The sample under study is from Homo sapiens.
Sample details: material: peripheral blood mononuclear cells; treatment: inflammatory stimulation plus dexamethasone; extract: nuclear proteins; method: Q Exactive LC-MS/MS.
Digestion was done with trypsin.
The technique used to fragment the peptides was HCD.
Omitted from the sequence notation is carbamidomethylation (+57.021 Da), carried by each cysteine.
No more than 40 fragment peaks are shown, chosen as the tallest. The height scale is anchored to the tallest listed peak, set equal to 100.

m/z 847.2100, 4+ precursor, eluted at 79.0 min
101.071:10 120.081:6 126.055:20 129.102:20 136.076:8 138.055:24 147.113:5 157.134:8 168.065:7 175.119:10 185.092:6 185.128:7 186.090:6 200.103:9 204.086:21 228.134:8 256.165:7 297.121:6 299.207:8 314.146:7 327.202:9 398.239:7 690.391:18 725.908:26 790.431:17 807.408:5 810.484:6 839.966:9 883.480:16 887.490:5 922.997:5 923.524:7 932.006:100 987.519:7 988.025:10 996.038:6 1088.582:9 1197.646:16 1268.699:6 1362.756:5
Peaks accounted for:
101.071 → imm(Q)
157.134 → int. LA-28
175.119 → y1
185.092 → int. PS
185.128 → int. LA
200.103 → int. AQ
256.165 → int. LAA
314.146 → int. QGQ
690.391 → y13^2+
725.908 → y14^2+
810.484 → b8
839.966 → y16^2+
883.480 → y17^2+
887.490 → y8
922.997 → y18-18^2+
932.006 → y18^2+
987.519 → y30^3+
996.038 → y19^2+
1088.582 → y22^2+
1362.756 → y13-17
Peptide call: KILAAQGQLSAQ(deam)GGAQPSVEAPAAPRPTATQLTR (confidence 65%); alternatively KILAAQGQLSAQGGAQPSVEAPAAPRPTATQLTR selected as M+1 (confidence 20%)
Measured neutral mass: 3384.811 Da